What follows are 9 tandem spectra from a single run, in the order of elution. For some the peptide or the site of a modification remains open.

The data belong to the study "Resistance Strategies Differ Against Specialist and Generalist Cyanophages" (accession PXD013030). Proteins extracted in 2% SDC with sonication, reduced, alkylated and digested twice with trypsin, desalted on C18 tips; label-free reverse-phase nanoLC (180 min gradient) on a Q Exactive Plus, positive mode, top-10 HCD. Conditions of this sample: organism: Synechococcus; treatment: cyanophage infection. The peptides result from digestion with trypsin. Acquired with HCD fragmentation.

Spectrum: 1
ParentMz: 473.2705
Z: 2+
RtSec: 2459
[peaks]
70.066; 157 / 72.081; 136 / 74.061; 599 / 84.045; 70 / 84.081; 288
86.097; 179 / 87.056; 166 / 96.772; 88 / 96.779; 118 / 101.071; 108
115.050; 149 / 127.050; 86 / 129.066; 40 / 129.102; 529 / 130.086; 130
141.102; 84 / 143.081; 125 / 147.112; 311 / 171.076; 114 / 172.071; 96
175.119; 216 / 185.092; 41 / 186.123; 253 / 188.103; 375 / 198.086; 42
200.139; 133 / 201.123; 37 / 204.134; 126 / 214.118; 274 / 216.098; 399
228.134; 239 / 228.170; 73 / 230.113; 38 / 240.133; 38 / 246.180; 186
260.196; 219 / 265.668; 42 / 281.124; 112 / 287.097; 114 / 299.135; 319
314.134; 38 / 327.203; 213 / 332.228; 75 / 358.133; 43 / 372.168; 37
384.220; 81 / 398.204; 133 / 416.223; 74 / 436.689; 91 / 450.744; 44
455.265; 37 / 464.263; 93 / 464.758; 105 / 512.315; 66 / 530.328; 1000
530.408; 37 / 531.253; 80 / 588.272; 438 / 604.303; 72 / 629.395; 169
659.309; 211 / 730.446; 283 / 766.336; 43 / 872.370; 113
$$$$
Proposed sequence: NTTVPTK[Carbamidomethyl]K
Assignment confidence: fair, 75%
Next best: something else (speculative, 25%)
Peaks accounted for: immonium P = 70.066, immonium V = 72.081, immonium T = 74.061, immonium K-NH3 = 84.081, a1 = 87.056, y1-H2O = 129.102, y1-NH3 = 130.086, y1 = 147.112, a2 = 188.103, b2-H2O = 198.086, b2 = 216.098, y4^2 = 265.668, b3-H2O = 299.135, y2 = 332.228, b4-H2O = 398.204, p-H2O^2 = 464.263, p-NH3^2 = 464.758, y4-H2O = 512.315, y4 = 530.328, y5 = 629.395, y6 = 730.446

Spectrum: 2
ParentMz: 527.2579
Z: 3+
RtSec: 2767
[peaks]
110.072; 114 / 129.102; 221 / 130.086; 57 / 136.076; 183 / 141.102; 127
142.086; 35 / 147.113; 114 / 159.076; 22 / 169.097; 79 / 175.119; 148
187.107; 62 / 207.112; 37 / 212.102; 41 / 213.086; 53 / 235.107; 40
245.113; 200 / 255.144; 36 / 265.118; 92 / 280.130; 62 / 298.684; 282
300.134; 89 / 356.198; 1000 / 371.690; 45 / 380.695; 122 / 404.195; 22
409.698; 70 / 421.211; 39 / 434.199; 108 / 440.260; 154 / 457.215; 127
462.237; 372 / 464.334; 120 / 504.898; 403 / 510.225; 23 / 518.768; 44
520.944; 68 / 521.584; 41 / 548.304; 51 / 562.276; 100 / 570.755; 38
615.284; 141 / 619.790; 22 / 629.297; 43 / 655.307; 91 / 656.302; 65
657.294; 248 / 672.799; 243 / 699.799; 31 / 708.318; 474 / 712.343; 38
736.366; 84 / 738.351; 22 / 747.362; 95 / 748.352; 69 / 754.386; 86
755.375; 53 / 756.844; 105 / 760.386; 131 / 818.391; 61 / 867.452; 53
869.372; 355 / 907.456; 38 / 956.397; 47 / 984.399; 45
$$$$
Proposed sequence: [Carbamidomethyl]-GRADAEPDDRPAPR
Assignment confidence: tentative, 55%
Next best: something else (tentative, 45%)
Peaks accounted for: y1 = 175.119, y2-NH3 = 255.144, y5^2 = 298.684, y6^2 = 356.198, y4 = 440.260, b4 = 457.215, y8^2 = 462.237, p-NH3^3 = 521.584, y10^2 = 562.276, b10^2 = 570.755, y11^2 = 619.790, a6 = 629.297, y12^2 = 655.307, b6 = 657.294, b8 = 869.372, b9 = 984.399

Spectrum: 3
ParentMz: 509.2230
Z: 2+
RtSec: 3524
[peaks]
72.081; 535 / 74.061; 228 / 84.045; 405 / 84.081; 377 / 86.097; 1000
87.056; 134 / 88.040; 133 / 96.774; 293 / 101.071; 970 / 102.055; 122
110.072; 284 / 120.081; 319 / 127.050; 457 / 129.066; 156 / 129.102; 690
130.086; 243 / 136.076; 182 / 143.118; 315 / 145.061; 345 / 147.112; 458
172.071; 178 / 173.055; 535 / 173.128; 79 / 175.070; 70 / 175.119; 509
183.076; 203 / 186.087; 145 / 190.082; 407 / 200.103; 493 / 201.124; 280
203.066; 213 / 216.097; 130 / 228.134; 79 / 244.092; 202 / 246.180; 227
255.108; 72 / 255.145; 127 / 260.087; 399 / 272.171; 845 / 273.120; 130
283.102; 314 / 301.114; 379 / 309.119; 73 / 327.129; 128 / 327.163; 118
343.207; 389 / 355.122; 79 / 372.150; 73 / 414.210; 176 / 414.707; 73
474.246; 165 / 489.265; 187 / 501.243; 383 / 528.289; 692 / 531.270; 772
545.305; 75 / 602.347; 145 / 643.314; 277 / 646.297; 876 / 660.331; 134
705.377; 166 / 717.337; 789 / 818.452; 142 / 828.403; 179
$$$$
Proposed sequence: N[Deamidated]GQADGMAPR
Assignment confidence: firm, 98%
PTMs: deamidation on N1
Chemical formula: C39H64N14O16S
Calculated monoisotopic mass: 1016.4345 Da
Peaks accounted for: immonium Q-NH3 = 84.045, a1 = 88.040, immonium Q = 101.071, a2 = 145.061, b2 = 173.055, y1 = 175.119, int ADG = 244.092, y2-NH3 = 255.145, y2 = 272.171, a3 = 273.120, b3-H2O = 283.102, b3 = 301.114, y3 = 343.207, b4-NH3 = 355.122, b4 = 372.150, y4 = 474.246, y5 = 531.270, y6 = 646.297, y7 = 717.337

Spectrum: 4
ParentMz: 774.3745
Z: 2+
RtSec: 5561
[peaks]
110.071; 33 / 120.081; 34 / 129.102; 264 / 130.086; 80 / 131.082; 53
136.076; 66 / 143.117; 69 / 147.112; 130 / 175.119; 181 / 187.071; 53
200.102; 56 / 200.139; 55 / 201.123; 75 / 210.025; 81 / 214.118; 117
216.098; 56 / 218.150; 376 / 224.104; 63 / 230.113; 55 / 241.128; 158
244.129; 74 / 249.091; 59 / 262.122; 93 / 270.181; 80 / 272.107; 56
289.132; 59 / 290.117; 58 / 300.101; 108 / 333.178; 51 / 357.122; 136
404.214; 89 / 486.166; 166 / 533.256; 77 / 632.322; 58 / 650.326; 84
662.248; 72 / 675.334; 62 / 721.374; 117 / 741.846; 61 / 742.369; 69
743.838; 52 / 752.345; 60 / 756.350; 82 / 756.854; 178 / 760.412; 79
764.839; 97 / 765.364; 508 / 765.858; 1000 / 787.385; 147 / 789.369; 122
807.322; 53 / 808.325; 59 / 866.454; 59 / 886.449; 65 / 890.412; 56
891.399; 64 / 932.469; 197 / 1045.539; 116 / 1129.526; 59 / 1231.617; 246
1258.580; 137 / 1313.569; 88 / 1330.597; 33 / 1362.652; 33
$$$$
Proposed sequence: QM[Carbamidomethyl]GELGDKVEADAK
Assignment confidence: fair, 70%
Next best: [Carbamidomethyl]-QMGELGDKVEADAK (speculative, 10%); something else (speculative, 20%)
Too few site-determining ions to place the modification firmly.
Peaks accounted for for the leading candidate: y1-H2O = 129.102, y1-NH3 = 130.086, y1 = 147.112, int GE = 187.071, y2-H2O = 200.139, y2-NH3 = 201.123, y2 = 218.150, int DK = 244.129, a2 = 289.132, b2-NH3 = 300.101, y3 = 333.178, b3-NH3 = 357.122, y4 = 404.214, b4-NH3 = 486.166, y5 = 533.256, y6 = 632.322, y7 = 760.412, p-H2O^2 = 765.364, p-NH3^2 = 765.858, y9 = 932.469, y10 = 1045.539, y12 = 1231.617, b12-NH3 = 1313.569, b12 = 1330.597

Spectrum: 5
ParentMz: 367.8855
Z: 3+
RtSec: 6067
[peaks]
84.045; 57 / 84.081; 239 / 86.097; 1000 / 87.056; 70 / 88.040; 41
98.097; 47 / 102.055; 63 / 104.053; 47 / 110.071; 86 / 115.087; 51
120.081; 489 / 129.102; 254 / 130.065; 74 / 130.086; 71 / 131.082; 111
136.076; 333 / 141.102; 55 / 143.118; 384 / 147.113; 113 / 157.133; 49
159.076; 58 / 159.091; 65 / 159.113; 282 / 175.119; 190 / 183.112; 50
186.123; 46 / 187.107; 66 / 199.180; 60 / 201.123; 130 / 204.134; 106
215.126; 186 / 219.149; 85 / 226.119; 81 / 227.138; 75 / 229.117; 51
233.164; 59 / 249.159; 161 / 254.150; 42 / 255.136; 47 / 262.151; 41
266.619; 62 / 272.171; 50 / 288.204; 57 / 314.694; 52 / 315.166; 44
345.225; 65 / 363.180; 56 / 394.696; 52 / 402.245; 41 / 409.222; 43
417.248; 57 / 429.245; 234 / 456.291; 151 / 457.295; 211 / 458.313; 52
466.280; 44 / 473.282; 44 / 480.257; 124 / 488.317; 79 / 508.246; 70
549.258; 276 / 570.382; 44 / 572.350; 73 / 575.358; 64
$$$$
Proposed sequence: [Carbamidomethyl]-IKLFNPQGK
Assignment confidence: tentative, 60%
Next best: IK[Carbamidomethyl]LFNPQGK (speculative, 10%); something else (speculative, 30%)
Too few site-determining ions to place the modification firmly.
Peaks accounted for for the leading candidate: immonium Q-NH3 = 84.045, immonium K-NH3 = 84.081, immonium L/I = 86.097, immonium N = 87.056, immonium F = 120.081, y1-H2O = 129.102, y1-NH3 = 130.086, b2-H2O^2 = 141.102, a1 = 143.118, y1 = 147.113, y2-H2O = 186.123, y2-NH3 = 187.107, y2 = 204.134, y4^2 = 215.126, y3-NH3 = 315.166, y4 = 429.245

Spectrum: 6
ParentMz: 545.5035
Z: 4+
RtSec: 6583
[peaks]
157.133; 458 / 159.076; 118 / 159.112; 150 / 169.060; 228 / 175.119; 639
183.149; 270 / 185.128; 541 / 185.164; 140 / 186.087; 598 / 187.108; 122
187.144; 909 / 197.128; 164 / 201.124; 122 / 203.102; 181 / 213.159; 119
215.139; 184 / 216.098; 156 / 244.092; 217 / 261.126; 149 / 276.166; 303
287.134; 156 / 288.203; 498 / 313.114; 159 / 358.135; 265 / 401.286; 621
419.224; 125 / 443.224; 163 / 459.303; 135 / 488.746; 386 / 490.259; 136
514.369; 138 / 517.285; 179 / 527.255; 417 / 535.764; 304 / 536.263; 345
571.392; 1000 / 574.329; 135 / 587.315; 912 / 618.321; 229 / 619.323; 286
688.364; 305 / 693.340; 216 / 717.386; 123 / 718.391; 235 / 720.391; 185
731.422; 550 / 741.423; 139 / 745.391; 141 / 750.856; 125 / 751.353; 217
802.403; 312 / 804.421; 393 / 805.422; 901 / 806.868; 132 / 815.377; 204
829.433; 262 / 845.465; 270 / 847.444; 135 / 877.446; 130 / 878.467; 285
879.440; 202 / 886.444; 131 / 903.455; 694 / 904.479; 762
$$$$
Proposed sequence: TIDGYEDN[Deamidated]GNKYAYDVGRK
Assignment confidence: fair, 70%
Next best: TIDGYEDNGN[Deamidated]KYAYDVGRK (speculative, 10%); something else (speculative, 20%)
Too few site-determining ions to place the modification firmly.
Peaks accounted for for the leading candidate: a2 = 187.144, b2-H2O = 197.128, b2 = 215.139, y4 = 459.303, y5 = 574.329, y12^2 = 693.340, y13^2 = 750.856, y13^2 isotope = 751.353, y14-NH3^2 = 806.868, y14^2 = 815.377

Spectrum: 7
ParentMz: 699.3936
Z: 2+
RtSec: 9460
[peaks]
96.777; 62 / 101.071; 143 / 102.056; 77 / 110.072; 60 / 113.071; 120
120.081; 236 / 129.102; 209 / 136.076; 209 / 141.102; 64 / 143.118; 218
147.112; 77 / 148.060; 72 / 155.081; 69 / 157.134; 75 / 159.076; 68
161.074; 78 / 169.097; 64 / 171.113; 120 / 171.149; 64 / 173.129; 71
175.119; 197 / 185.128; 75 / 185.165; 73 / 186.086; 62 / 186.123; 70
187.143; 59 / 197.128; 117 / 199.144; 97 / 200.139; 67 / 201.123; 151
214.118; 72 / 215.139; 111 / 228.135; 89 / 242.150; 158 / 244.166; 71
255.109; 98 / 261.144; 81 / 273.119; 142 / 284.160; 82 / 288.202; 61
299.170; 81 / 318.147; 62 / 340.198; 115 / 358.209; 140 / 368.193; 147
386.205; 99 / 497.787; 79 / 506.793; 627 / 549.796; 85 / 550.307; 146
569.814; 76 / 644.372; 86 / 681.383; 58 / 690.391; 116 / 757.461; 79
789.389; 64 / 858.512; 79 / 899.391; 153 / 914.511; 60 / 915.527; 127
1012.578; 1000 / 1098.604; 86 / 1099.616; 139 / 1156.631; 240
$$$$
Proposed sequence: AGIGSPGTLQEVLR
Assignment confidence: firm, 99%
PTMs: none
Chemical formula: C60H104N18O20
Calculated monoisotopic mass: 1396.7674 Da
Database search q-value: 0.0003
Peaks accounted for: a2 = 101.071, immonium E = 102.056, int GI-CO = 143.118, int PG = 155.081, int GT = 159.076, int GI = 171.113, y1 = 175.119, int TL-CO = 187.143, int TL-H2O = 197.128, int TL = 215.139, int GIG = 228.135, b3 = 242.150, y2 = 288.202, b4 = 299.170, a5 = 358.209, b5-H2O = 368.193, b5 = 386.205, y9-H2O^2 = 497.787, y9^2 = 506.793, y10^2 = 550.307, y11-H2O^2 = 569.814, y5 = 644.372, p-H2O^2 = 690.391, y6 = 757.461, y7 = 858.512, y8 = 915.527, y9 = 1012.578, y10 = 1099.616, y11 = 1156.631

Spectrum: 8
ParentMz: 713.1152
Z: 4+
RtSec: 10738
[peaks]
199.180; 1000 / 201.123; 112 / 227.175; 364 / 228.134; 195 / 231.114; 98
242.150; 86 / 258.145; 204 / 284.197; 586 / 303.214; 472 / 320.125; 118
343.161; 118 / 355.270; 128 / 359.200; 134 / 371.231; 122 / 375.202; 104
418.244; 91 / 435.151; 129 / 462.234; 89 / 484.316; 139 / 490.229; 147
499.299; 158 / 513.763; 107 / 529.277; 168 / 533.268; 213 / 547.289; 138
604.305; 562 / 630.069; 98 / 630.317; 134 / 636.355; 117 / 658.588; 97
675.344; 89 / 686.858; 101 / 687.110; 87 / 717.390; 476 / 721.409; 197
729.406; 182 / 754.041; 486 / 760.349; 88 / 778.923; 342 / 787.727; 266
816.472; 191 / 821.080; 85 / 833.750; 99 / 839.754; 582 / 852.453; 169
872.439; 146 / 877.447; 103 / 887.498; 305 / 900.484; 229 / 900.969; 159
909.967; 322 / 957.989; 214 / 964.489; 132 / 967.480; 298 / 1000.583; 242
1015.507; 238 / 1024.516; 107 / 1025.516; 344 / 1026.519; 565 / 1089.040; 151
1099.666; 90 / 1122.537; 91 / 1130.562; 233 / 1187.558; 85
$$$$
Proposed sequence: not identified

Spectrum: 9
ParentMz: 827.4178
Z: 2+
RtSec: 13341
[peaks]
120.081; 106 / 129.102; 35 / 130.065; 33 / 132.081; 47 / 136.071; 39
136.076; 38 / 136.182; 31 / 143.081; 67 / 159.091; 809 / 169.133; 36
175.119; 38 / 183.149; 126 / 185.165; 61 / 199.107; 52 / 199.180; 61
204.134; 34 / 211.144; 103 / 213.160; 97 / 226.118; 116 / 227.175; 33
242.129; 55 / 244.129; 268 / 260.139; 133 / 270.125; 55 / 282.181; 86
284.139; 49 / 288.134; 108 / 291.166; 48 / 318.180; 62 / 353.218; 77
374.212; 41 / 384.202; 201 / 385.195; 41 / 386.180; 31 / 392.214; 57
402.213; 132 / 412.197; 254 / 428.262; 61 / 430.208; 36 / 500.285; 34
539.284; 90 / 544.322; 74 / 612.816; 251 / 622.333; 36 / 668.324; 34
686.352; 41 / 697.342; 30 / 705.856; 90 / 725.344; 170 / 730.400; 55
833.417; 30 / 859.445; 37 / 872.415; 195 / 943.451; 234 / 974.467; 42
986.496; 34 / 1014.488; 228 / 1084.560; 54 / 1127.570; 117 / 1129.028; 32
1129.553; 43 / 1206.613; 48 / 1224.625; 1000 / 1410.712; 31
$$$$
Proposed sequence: AATWPLAAFGEFTSGK
Assignment confidence: firm, 99%
PTMs: none
Chemical formula: C78H112N18O22
Calculated monoisotopic mass: 1652.8199 Da
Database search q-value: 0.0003
Peaks accounted for: immonium F = 120.081, y1-H2O = 129.102, b2 = 143.081, immonium W = 159.091, int PL-CO = 183.149, y2 = 204.134, int PL = 211.144, b3-H2O = 226.118, b3 = 244.129, int TW-CO = 260.139, int TW-H2O = 270.125, int PLA = 282.181, int WP = 284.139, int TW = 288.134, y3 = 291.166, int PLAA = 353.218, y4 = 392.214, a4 = 402.213, b4-H2O = 412.197, b4 = 430.208, int PLAAF = 500.285, y5 = 539.284, y12^2 = 612.816, b6-H2O = 622.333, y6 = 668.324, y13-NH3^2 = 697.342, y13^2 = 705.856, y7 = 725.344, y8 = 872.415, y9 = 943.451, y10 = 1014.488, y11 = 1127.570, y12-H2O = 1206.613, y12 = 1224.625, y13 = 1410.712